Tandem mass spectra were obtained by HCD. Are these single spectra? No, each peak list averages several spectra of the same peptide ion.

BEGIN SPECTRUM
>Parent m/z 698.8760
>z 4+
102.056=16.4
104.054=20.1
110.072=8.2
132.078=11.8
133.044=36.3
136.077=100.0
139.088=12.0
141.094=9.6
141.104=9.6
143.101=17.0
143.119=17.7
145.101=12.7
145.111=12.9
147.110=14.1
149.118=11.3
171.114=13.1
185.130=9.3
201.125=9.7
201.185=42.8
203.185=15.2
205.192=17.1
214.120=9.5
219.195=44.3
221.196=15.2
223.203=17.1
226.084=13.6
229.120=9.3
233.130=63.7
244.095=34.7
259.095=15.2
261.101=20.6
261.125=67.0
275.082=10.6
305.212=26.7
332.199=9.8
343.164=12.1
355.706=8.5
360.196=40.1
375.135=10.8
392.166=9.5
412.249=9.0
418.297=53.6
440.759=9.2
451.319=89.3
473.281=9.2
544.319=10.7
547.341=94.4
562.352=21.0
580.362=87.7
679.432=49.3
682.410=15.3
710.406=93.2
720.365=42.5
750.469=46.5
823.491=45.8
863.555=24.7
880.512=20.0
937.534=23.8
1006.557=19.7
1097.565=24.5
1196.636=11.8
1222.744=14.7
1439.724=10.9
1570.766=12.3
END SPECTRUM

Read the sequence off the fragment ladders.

For precursor m/z 698.8760 and charge 4+: neutral mass 2791.475 Da.

y ions in order from the C-terminus, measured from water plus a proton (19.018):
y1 451.319: +432.301 = K(+304.21)
y2 580.362: +129.043 = E
y3 679.432: +99.070 = V
y4 750.469: +71.037 = A
y5 863.555: +113.086 = L/I
y? 1222.744: +359.189 = residues not identified by this step
MH+ - last y ion: 1569.74 = residues not identified by this step

b series from the N-terminal end, starting value H+ (1.007):
b1 418.297: +417.290 = L/I with the terminal +304.21
b2 547.341: +129.044 = E
b3 710.406: +163.065 = Y
b4 823.491: +113.085 = L/I
b5 880.512: +57.021 = G
b6 937.534: +57.022 = G
b? 1097.565: +160.031 = maybe C + G; order not shown
b? 1196.636: +99.071 = V
b? 1439.724: +243.088 = maybe D + Q, or E + N, or G + W; order not shown
b? 1570.766: +131.042 = M

Putting the steps together: (itraq8)-LEYLGG[160.031 Da]V[243.088 Da]M[359.189 Da]LAVEK(itraq8). This is not a full sequence. Each L may be isoleucine.

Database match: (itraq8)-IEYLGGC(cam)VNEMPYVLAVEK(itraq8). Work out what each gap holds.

160.031: C(cam), 160.031 by calculation
243.088: NE, 243.086 by calculation
359.189: PYV, 359.185 by calculation
Calculated mass 2791.475 Da; observed 2791.475 Da.

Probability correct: 99%
Explained peaks: [(102.06, "imm E"), (104.05, "imm M"), (133.04, "imm C(cam)"), (136.08, "imm Y"), (143.12, "int(LG-CO)"), (171.11, "int(LG)"), (185.13, "int(LA)"), (201.13, "int(VE-CO)"), (214.12, "int(VN)"), (226.08, "int(NE-H2O)"), (229.12, "int(VE)"), (233.13, "int(PY-CO)"), (244.10, "int(NE)"), (261.13, "int(PY)"), (275.08, "int(GGC(cam))"), (305.21, "intact tag"), (343.16, "int(VNE)"), (360.20, "int(PYV)"), (375.14, "int(NEM)"), (392.17, "int(MPY)"), (418.30, "b1"), (451.32, "y1"), (473.28, "int(PYVL)"), (544.32, "int(PYVLA)"), (547.34, "b2"), (562.35, "y2-H2O"), (580.36, "y2"), (679.43, "y3"), (682.41, "a3"), (710.41, "b3"), (750.47, "y4"), (823.49, "b4"), (863.56, "y5"), (880.51, "b5"), (937.53, "b6"), (1097.57, "b7"), (1196.64, "b8"), (1222.74, "y8"), (1439.72, "b10"), (1570.77, "b11")]